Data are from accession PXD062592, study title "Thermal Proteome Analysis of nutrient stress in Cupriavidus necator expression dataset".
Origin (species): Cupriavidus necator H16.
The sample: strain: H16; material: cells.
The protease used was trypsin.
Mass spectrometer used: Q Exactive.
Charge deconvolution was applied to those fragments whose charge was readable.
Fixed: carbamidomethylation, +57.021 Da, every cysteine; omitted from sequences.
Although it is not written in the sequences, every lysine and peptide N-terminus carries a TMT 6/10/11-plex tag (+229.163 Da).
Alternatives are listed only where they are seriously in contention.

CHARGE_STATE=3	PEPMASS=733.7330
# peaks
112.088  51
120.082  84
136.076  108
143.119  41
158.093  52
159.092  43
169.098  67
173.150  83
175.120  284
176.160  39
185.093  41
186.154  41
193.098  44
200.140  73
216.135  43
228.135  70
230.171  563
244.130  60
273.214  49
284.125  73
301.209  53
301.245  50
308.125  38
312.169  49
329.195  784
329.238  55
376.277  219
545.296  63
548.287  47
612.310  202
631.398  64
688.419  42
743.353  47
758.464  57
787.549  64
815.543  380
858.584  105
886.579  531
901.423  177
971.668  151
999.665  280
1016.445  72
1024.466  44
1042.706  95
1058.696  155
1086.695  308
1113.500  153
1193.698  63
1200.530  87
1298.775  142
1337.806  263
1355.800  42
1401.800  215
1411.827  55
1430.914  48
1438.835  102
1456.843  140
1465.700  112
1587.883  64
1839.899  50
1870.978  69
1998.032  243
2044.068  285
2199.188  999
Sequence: VKEAISPDGTMPADGPR - very strong, 99%
PTMs: only the fixed ones
Elemental formula: C89[13C]8H161N23[15N]2O30S
Monoisotopic mass: 2198.1771 Da
Precursor error: +0.0 ppm
Intensity explained: 68%
Backbone bonds with an ion: 12 of 16
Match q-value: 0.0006
Source protein: ABC-type transporter, periplasmic component (H16_A2383, Q0K943)
Protein positions: 294-310
Taxon: Cupriavidus necator
Order taken from the database: K2-E3, P12-D14, G15-P16
Labelled peaks: Imm-R-NH3 at 112.09 | y1-NH3+ at 158.09 | internal-PA at 169.10 | y1+ at 175.12 | internal-SP at 185.09 | whole tag at 230.17 | internal-PAD at 284.13 | a1+ at 301.25 | y3-NH3+ at 312.17 | y3+ at 329.20 | b1+ at 329.24 | y6+ at 612.31 | y7+ at 743.35 | a3+ at 787.55 | b3+ at 815.54 | a4+ at 858.58 | b4+ at 886.58 | y9+ at 901.42 | a5+ at 971.67 | b5+ at 999.67 | y10+ at 1016.45 | a6+ at 1058.70 | b6+ at 1086.70 | y11+ at 1113.50 | y12+ at 1200.53 | b8+ at 1298.78 | b9+ at 1355.80 | b10-H2O+ at 1438.84 | b10+ at 1456.84 | b11+ at 1587.88 | precursor+ at 2199.19